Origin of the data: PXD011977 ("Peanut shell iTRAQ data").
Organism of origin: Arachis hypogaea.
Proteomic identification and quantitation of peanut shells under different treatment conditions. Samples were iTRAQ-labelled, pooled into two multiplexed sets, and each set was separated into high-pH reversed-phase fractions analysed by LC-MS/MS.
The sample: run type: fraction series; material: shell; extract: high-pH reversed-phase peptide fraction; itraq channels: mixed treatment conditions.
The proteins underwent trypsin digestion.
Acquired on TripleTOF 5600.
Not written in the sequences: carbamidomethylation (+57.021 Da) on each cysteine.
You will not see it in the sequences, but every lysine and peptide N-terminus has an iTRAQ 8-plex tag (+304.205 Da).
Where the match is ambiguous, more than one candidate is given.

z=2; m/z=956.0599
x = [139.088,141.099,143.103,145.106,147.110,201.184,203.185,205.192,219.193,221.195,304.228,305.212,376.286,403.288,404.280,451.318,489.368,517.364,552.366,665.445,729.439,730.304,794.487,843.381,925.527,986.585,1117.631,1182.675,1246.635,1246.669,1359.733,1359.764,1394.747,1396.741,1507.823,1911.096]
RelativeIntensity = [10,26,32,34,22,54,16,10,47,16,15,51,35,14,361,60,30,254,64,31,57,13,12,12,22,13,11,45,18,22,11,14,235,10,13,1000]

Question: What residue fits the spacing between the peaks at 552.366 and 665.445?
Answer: gap=113.079; residue=leucine or isoleucine (L/I); residue mass=113.084

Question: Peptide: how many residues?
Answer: It has 12 residues.

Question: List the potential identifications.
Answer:
* VLPDGSLMEITK [secure]

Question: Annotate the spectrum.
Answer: whole tag 305.212 | a1 376.286 | b1 404.280 | y1 451.318 | a2 489.368 | b2 517.364 | y2 552.366 | y3 665.445 | b4 729.439 | y4 794.487 | y5 925.527 | b7 986.585 | b8 1117.631 | y8 1182.675 | b9 1246.669 | b10 1359.764 | y10 1394.747 | y11 1507.823 | prec 1911.096

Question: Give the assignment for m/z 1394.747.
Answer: You are looking at y10 at m/z 1394.747, which corresponds to the last 10 residues (PDGSLMEITK), charge 1+.

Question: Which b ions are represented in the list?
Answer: b1, b2, b4, b7, b8, b9 and b10.

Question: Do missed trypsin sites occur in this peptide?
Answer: No missed sites.

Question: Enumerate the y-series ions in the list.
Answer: y1, y2, y3, y4, y5, y8, y10 and y11.